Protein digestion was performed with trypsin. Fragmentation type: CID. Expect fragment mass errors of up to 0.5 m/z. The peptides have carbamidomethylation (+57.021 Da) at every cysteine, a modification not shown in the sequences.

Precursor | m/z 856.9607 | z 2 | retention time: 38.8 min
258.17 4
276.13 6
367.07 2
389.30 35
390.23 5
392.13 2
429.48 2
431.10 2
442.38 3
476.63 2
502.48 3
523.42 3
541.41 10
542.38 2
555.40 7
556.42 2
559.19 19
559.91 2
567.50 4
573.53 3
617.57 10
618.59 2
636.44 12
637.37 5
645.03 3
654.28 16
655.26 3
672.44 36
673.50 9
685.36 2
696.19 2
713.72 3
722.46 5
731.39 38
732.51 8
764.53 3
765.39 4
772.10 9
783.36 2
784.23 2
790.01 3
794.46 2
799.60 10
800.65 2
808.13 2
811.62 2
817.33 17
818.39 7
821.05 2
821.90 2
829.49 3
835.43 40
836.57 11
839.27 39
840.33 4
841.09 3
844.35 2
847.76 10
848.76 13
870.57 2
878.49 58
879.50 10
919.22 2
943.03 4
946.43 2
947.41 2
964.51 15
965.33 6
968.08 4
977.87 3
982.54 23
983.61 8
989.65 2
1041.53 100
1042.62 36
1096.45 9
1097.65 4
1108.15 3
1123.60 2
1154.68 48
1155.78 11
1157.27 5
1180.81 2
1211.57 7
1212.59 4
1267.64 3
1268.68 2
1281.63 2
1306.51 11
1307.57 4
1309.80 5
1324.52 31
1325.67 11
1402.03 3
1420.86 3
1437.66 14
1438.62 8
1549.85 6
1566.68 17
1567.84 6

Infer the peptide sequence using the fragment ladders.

Precursor record: m/z 856.9607 | charge 2+ | neutral mass 1711.907 Da.

y ladder from the C-terminus, baseline water + proton = 19.018:
y2 276.13: +257.11 = a gap consistent with A + W, or C(+57.02) + P, or E + K/Q, or R + T
y3 389.30: +113.17 = L/I
y4 502.48: +113.18 = L/I
y5 617.57: +115.09 = D
y6 731.39: +113.82 = N
y7 878.49: +147.10 = F
y8 1041.53: +163.04 = Y
y9 1154.68: +113.15 = L/I
y10 1267.64: +112.96 = L/I
From the final y ion to the whole peptide (MH+): 445.27 = a gap (residues unknown)

b ions in order from the N-terminus, measured from a proton (1.007):
b 559.19: +558.18 = a gap (residues unknown)
b 672.44: +113.25 = L/I
b 835.43: +162.99 = Y
b 982.54: +147.11 = F
b 1096.45: +113.91 = N
b 1211.57: +115.12 = D
b 1324.52: +112.95 = L/I
b 1437.66: +113.14 = L/I
b 1566.68: +129.02 = E
Last b ion to MH+ minus water: 128.22 = K/Q

These steps get as far as (445.27 Da)LLYFNDLLE(K/Q), leaving the gaps open. Mass does not tell L from I, so L stands for either.

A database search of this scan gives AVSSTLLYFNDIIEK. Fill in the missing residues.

445.27 Da is AVSST, whose residues add up to 445.217.
Whole peptide: calculated 1711.903 Da, measured 1711.907.

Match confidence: 0.99
What each peak is: y2 276.13 | y3 389.30 | y3 M+1 390.23 | y4 502.48 | b6-H2O 541.41 | b6-H2O M+1 542.38 | b6 559.19 | y5 617.57 | y5 M+1 618.59 | b7-H2O 654.28 | b7-H2O M+1 655.26 | b7 672.44 | b7 M+1 673.50 | y6 731.39 | y6 M+1 732.51 | y13++ 772.10 | b8-H2O 817.33 | b8-H2O M+1 818.39 | b8 835.43 | b8 M+1 836.57 | precursor-H2O++ 847.76 | precursor-NH3++ 848.76 | y7 878.49 | y7 M+1 879.50 | b9-H2O 964.51 | b9-H2O M+1 965.33 | b9 982.54 | b9 M+1 983.61 | y8 1041.53 | y8 M+1 1042.62 | b10 1096.45 | b10 M+1 1097.65 | y9 1154.68 | y9 M+1 1155.78 | b11 1211.57 | b11 M+1 1212.59 | y10 1267.64 | y10 M+1 1268.68 | b12-H2O 1306.51 | b12 1324.52 | b12 M+1 1325.67 | b13-NH3 1420.86 | b13 1437.66 | b13 M+1 1438.62 | b14-NH3 1549.85 | b14 1566.68 | b14 M+1 1567.84